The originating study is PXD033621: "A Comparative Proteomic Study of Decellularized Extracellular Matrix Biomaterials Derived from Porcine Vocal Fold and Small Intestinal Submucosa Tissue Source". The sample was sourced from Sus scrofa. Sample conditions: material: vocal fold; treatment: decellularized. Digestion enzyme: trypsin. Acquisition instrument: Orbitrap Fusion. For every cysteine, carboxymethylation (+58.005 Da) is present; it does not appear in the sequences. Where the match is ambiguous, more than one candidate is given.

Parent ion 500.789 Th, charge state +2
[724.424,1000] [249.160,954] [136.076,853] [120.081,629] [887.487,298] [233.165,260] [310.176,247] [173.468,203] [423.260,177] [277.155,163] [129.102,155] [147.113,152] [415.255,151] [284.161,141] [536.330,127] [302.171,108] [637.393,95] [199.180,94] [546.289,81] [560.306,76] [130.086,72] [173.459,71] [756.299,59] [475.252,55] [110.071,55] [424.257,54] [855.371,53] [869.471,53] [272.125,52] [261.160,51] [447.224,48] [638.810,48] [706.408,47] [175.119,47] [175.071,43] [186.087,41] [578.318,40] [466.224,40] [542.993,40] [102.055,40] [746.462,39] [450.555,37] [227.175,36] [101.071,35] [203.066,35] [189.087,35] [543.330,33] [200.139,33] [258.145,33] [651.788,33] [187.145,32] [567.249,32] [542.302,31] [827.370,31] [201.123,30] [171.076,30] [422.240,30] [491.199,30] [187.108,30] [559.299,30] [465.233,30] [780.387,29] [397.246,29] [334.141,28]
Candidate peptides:
1) LYSTILYK 99%
Modifications: none | Chemical formula: C49H77N9O13 | Monoisotopic mass: 999.5641 Da | Share of listed intensity explained: 65% | Bonds covered: 7 of 7 | Observed mass: 999.563 Da
Marked peaks:
  129.102 y1-H2O
  130.086 y1-NH3
  136.076 immonium Y
  147.113 y1
  171.076 int. ST-H2O
  189.087 int. ST
  199.180 int. IL-CO
  227.175 int. IL
  249.160 a2
  277.155 b2
  284.161 int. STI-H2O
  302.171 int. STI
  310.176 y2
  415.255 int. STIL
  423.260 y3
  447.224 b4-H2O
  465.233 b4
  560.306 b5-H2O
  578.318 b5
  637.393 y5
  706.408 y6-H2O
  724.424 y6
  869.471 y7-H2O
  887.487 y7